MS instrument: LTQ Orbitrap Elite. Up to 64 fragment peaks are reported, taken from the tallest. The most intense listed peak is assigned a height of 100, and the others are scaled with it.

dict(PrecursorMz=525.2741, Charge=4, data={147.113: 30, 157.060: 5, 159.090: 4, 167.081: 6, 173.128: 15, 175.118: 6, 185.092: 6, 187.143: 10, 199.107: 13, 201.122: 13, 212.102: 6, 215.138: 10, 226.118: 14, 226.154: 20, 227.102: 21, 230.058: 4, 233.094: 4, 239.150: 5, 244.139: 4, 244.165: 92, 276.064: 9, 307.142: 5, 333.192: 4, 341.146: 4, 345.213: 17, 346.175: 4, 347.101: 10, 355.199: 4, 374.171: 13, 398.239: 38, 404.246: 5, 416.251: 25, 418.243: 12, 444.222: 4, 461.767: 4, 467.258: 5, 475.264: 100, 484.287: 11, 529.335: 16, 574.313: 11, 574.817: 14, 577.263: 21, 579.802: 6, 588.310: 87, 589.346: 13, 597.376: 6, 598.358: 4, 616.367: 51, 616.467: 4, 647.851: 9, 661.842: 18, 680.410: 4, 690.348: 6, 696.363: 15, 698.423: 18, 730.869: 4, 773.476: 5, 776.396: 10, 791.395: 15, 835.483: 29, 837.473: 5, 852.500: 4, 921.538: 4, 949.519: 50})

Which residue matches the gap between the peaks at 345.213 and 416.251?
That is a gap of 71.038, so it matches alanine (A) (residue mass 71.037).

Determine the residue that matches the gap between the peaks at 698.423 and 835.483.
The spacing comes out at 137.060. That corresponds to histidine (H), residue mass 137.059.

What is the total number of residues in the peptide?
The peptide is 18 residues long.

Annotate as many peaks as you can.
{"147.113": "y1+ +K", "244.165": "y2+ +P", "345.213": "y3+ +T", "416.251": "y4+ +A", "529.335": "y5+ +L", "616.367": "y6+ +S", "776.396": "y7+ +C(cam)", "484.287": "b4+", "597.376": "b5+ +L", "698.423": "b6+ +T", "835.483": "b7+ +H", "418.243": "b7++", "949.519": "b8+ +N", "475.264": "b8++", "588.310": "b10++ +PE", "661.842": "b11++ +F", "226.154": "y2-H2O+", "398.239": "y4-H2O+", "598.358": "y6-H2O+", "239.150": "b2-NH3+", "467.258": "b4-NH3+", "680.410": "b6-H2O+", "579.802": "b10-NH3++", "921.538": "a8+", "173.128": "int. SL-CO", "187.143": "int. LT-CO", "199.107": "int. TP", "201.122": "int. SL", "212.102": "int. NP", "215.138": "int. LT", "227.102": "int. PE", "341.146": "int. NPE", "374.171": "int. PEF"}

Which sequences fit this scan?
{"VRVELTHNPEFC(cam)SLATPK": "99%"}

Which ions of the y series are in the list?
y1, y2, y3, y4, y5, y6 and y7.

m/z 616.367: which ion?
The m/z 616.367 peak is y6+, meaning the last 6 residues (SLATPK), charge 1+.

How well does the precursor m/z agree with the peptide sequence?
Theoretical m/z = 525.2742, thus error = -0.2 ppm.

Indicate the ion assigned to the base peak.
At m/z 475.264 the ion is b8++, which denotes the first 8 residues (VRVELTHN), charge 2+.